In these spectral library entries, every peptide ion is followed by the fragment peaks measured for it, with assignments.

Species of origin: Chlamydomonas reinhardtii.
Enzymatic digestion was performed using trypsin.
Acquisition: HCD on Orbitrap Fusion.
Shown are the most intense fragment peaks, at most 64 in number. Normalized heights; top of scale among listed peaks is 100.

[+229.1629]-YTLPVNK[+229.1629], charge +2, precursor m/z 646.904
```text
1. 686.4410/100 y4
2. 1135.6713/64
3. 607.3666/50 b3
4. 230.1704/42 whole tag
5. 494.2820/35 b2
6. 900.5728/27 y6
7. 1138.6835/25
8. 393.2339/22 b1
9. 799.5259/17 y5
10. 490.3192/14 y2
11. 1063.6384/14
12. 376.2766/14 y1
13. 579.3713/13 a3
14. 638.3945/11 precursor-NH3++
15. 637.8998/10 precursor-H2O++
16. 365.2391/9 a1
17. 803.4906/8 b5
18. 624.8909/7
19. 589.3642/7
20. 529.3121/6
21. 563.3410/6
22. 935.5493/6
23. 917.5305/5 b6
24. 466.2888/5 a2
25. 685.4401/4
26. 1118.6490/4
27. 476.2716/4 b2-H2O
28. 450.2498/4
29. 1117.6512/3
30. 764.4186/3
31. 173.4759/3
32. 1134.6824/3
33. 704.4208/3 b4
34. 719.3396/3
35. 176.1597/3
36. 491.3166/2
37. 669.4178/2 y4-NH3
38. 939.4549/2
39. 601.3548/2
40. 343.7244/2 y4++
41. 531.3224/2
42. 330.2704/2
43. 775.4938/2 a5
44. 110.0709/2
45. 493.2886/2
46. 936.5378/2
47. 950.5211/2
48. 606.3683/2
49. 1121.6545/2
50. 229.1671/2
51. 743.4460/2
52. 188.1592/2
53. 578.3376/1
54. 681.3767/1
55. 538.7631/1
56. 173.1500/1
57. 624.3996/1
58. 616.3538/1
59. 248.1804/1
60. 161.7195/1
61. 642.4000/1
62. 535.3437/1
63. 883.5488/1 y6-NH3
64. 848.4410/1
```
ID confidence: firm

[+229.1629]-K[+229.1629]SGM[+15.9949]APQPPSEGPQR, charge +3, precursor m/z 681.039
```text
1. 659.7037/100 precursor-CH4SO+++
2. 867.4336/57 y8
3. 587.8381/28 b7++
4. 555.8372/26
5. 434.2198/26 y8++
6. 1092.5438/20 y10
7. 770.3777/18 y7
8. 911.4944/14
9. 541.8425/13
10. 475.2821/12 b5++
11. 943.4901/12
12. 457.2532/12 y4
13. 1110.6694/10 b7-CH4SO
14. 659.3732/10
15. 443.2842/10
16. 573.8401/9
17. 654.0318/9
18. 910.9833/8
19. 885.5602/7 b5-CH4SO
20. 1174.6660/7 b7
21. 675.3585/7 precursor-NH3+++
22. 439.7662/7 b4++
23. 942.4916/6
24. 949.5491/6 b5
25. 429.2830/6
26. 461.2834/6
27. 226.1183/5 int PQ
28. 760.9281/5
29. 230.1700/5 whole tag
30. 910.4839/5
31. 385.6935/5 y7++
32. 173.4749/4
33. 850.4088/4 y8-NH3
34. 175.1186/4 y1
35. 995.4880/4 y9
36. 814.5151/4 b4-CH4SO
37. 407.7646/4
38. 673.3246/4 y6
39. 500.3190/4
40. 1205.5688/3
41. 857.5663/3
42. 393.7652/3
43. 1163.5895/3 y11
44. 523.8062/3 b6++
45. 587.3368/3
46. 546.7766/3 y10++
47. 411.1869/3 int PPSE
48. 225.0424/3
49. 491.8084/3
50. 675.0274/3 precursor-H2O+++
51. 555.3362/3
52. 1082.6680/3
53. 792.9287/3 b11++
54. 942.9815/2
55. 532.3147/2
56. 978.4767/2 y9-NH3
57. 1930.4021/2
58. 323.7383/2
59. 784.4075/2 b11-NH3++
60. 248.1796/2
61. 1090.5367/2
62. 955.5306/2
63. 239.0952/2
64. 1206.5494/2
```
ID confidence: firm

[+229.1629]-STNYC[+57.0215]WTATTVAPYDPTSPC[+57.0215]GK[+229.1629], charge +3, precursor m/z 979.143
```text
1. 975.5152/100 y7
2. 690.3874/83 y4
3. 855.3887/58 b5
4. 1350.6594/43 y10
5. 598.2757/28
6. 1041.4689/27 b6
7. 376.1506/27 int PYD
8. 695.3578/25 b4
9. 777.4138/24 y5
10. 995.4468/22
11. 159.0918/22 Imm-W
12. 1142.5146/21 b7
13. 571.7613/20
14. 562.7560/18
15. 1090.5442/17 y8
16. 593.3308/17 y3
17. 433.2974/15 y2
18. 1013.4620/15
19. 690.8196/14
20. 675.8340/13 y10++
21. 532.2945/13 b3
22. 1213.5529/13 b8
23. 706.4132/12
24. 699.3221/12
25. 230.1707/11 whole tag
26. 345.6939/11 y4++
27. 488.2611/10 y7++
28. 692.3860/9
29. 764.3774/9
30. 878.4618/9 y6
31. 1422.7054/9 y11 13C
32. 1421.6954/8 y11
33. 233.1286/8
34. 185.0920/8 int SP
35. 521.2364/8
36. 447.1877/7 int APYD
37. 1150.6178/7
38. 1397.6433/7 b10-H2O
39. 475.7324/7
40. 648.7962/6
41. 256.1301/6
42. 1314.6050/6 b9
43. 711.8528/6 y11++ 13C
44. 238.1188/6
45. 376.2744/6 y1
46. 1124.5031/6 b7-H2O
47. 711.3493/6 y11++
48. 428.1971/6
49. 431.1589/6
50. 1149.6194/5
51. 807.2994/5
52. 877.5222/5
53. 268.1295/5
54. 667.3574/5
55. 827.3939/5 a5
56. 1253.6084/5 y9
57. 1353.6411/5
58. 136.0758/5 Imm-Y
59. 504.2279/5
60. 876.5208/5
61. 1195.5359/5 b8-H2O
62. 974.5164/4
63. 339.1658/4
64. 607.2776/4
```
ID confidence: firm